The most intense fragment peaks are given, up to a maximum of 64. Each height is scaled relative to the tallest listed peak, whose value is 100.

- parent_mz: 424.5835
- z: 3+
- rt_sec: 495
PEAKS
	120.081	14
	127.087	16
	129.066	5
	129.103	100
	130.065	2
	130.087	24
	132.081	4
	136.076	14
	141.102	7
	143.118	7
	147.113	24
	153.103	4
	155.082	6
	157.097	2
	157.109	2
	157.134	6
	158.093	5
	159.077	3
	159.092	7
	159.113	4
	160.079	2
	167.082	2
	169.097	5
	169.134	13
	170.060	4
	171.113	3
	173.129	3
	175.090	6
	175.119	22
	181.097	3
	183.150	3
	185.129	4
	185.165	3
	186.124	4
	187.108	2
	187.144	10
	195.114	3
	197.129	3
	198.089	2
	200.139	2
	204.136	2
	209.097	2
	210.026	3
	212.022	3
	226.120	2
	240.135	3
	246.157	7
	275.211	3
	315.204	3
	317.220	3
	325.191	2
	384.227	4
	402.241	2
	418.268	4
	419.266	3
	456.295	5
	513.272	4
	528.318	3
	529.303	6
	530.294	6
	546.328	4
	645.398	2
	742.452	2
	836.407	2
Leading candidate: KSVSQPVQTGLK - 98%
Modifications: none
Explained intensity: 45%
Bonds covered: 8 of 11
Observed mass: 1270.729 Da
Order taken from the database: K1-V3, G10-L11
Annotated peaks: 129.103 -> y1-H2O | 147.113 -> y1 | 130.087 -> y1-NH3 | 530.294 -> b5 | 529.303 -> y5-NH3 | 546.328 -> y5 | 384.227 -> b4-H2O | 159.113 -> y3++ | 418.268 -> y4 | 513.272 -> b5-NH3 | 317.220 -> y3 | 315.204 -> b3 | 528.318 -> y5-H2O | 742.452 -> y7 | 402.241 -> b4 | 325.191 -> int QPV | 645.398 -> y6

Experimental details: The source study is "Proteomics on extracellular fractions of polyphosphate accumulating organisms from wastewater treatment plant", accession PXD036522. The sample: organism: polyphosphate accumulating organism enrichment (Ca. Accumulibacter, Dechloromonas); material: extracellular polymeric substances of enrichment biomass; treatment: 13C-acetate labelling; medium: mineral medium with acetate and yeast extract; setting: anaerobic-aerobic sequencing batch reactor, end of aerobic phase; extract: alkaline EPS extraction (0.1 M NaOH, 80 °C). The peptides result from digestion with trypsin. Mass spectrometer Q Exactive, fragmentation HCD.